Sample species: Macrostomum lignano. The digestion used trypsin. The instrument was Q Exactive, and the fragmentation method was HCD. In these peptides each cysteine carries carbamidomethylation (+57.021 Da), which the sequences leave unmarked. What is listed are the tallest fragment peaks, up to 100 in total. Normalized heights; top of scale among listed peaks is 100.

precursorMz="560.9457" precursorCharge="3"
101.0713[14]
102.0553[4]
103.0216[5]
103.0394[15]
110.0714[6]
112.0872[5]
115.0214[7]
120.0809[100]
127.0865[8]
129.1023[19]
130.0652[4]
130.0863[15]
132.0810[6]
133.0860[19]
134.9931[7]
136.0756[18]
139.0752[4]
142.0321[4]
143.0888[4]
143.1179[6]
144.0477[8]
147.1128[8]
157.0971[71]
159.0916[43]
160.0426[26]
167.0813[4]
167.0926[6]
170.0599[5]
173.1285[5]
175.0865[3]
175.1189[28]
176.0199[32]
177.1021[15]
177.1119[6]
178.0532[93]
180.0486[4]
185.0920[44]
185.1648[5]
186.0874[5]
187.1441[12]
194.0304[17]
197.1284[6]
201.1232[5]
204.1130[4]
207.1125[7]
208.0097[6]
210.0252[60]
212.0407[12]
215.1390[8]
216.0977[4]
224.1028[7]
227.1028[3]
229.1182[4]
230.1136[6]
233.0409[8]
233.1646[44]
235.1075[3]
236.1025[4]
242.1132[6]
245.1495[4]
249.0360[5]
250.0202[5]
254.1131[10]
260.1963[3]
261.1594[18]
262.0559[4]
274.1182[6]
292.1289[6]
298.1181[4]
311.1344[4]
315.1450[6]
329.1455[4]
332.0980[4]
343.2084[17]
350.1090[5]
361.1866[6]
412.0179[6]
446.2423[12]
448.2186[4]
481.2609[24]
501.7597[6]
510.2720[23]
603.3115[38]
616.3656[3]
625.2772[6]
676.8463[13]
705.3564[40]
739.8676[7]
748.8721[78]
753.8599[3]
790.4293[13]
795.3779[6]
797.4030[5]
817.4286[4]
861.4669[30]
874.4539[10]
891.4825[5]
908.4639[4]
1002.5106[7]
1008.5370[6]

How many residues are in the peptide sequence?
It contains 15 residues.

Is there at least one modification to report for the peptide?
No, none.

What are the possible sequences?
* SPSGFWQGSFTRPAR - 0.99

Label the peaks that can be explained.
- 101.0713: imm(Q)
- 112.0872: imm(R-NH3)
- 120.0809: imm(F)
- 157.0971: a2
- 159.0916: imm(W)
- 167.0813: b2-H2O
- 175.1189: y1
- 185.0920: b2
- 186.0874: int QG
- 207.1125: int SF-CO
- 224.1028: int PSG-H2O
- 235.1075: int SF
- 242.1132: int PSG
- 254.1131: b3-H2O
- 274.1182: int SGF-H2O
- 292.1289: int SGF
- 311.1344: b4-H2O
- 315.1450: int WQ
- 329.1455: b4
- 343.2084: y3
- 446.2423: y8++
- 501.7597: y9-NH3++
- 510.2720: y9++
- 603.3115: y10++
- 676.8463: y11++
- 705.3564: y12++
- 739.8676: y13-H2O++
- 748.8721: y13++
- 753.8599: b14++
- 797.4030: y14++
- 817.4286: y7-NH3
- 874.4539: y8-NH3
- 891.4825: y8
- 1002.5106: y9-NH3

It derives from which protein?
WSC domain-containing protein (A0A1I8GCU5), residues 401 to 415 (shared; other genes: 7).

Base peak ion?
For m/z 120.0809, the assignment is imm(F): the immonium ion of phenylalanine.

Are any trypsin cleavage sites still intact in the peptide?
None were missed.